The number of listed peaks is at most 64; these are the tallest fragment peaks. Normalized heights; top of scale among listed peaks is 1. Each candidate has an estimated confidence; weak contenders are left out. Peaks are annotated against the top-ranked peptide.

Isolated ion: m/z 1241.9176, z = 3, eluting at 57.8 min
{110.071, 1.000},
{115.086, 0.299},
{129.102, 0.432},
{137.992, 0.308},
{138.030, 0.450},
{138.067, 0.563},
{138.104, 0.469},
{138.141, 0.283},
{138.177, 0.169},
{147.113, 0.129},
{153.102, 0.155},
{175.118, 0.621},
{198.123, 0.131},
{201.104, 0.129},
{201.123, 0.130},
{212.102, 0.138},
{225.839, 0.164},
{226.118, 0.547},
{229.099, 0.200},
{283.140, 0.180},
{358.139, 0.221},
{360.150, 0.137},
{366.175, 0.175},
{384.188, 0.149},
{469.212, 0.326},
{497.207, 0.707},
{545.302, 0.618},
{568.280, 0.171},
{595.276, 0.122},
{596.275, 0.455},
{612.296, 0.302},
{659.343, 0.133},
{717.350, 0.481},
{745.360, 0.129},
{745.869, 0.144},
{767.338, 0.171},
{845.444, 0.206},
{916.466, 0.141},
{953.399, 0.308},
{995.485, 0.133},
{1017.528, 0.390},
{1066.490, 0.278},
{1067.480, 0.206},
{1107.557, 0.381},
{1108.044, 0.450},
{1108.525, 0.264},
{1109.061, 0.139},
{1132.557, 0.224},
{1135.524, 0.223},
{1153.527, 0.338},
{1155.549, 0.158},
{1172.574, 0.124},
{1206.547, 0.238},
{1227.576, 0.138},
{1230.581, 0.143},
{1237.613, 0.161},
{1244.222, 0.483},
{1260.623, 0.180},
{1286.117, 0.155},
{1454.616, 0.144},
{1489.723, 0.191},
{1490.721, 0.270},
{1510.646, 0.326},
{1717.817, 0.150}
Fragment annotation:
175.118: y1
545.302: y4
717.350: y6
845.444: y7
1017.528: y9
1132.557: y10
1260.623: y11
1489.723: y13
745.360: y13++
1717.817: y15
1107.557: y20++
1237.613: y22++
1286.117: y23++
360.150: b3
497.207: b4
596.275: b5
767.338: b7
953.399: b9
1066.490: b10
1153.527: b11
1510.646: b14
1135.524: b11-H2O
469.212: a4
568.280: a5
198.123: PQ-CO internal
201.104: PM-CO internal
201.123: IS internal
226.118: PQ internal
229.099: PM internal
283.140: PQG internal
358.139: PME internal
384.188: PQGT internal
612.296: PQGTLD internal
110.071: Imm-H
1490.721: y13 isotope
ID: [Carbamidomethyl]-TSNHVGNGEISPMEPQGTLDITQQDTAKGDQLER, 65%; alternatively TSNH[Carbamidomethyl]VGNGEISPMEPQGTLDITQQDTAKGDQLER, 5%; alternatively other, 30%

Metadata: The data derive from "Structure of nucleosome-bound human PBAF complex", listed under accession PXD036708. The analysed material came from Homo sapiens. Sample details: strain: Expi293F; material: purified recombinant PBAF complex bound to acetylated nucleosome; treatment: DSS cross-linking with ADP-BeF3. Proteins were cut into peptides with trypsin. Acquisition details: instrument Q Exactive, fragmentation HCD.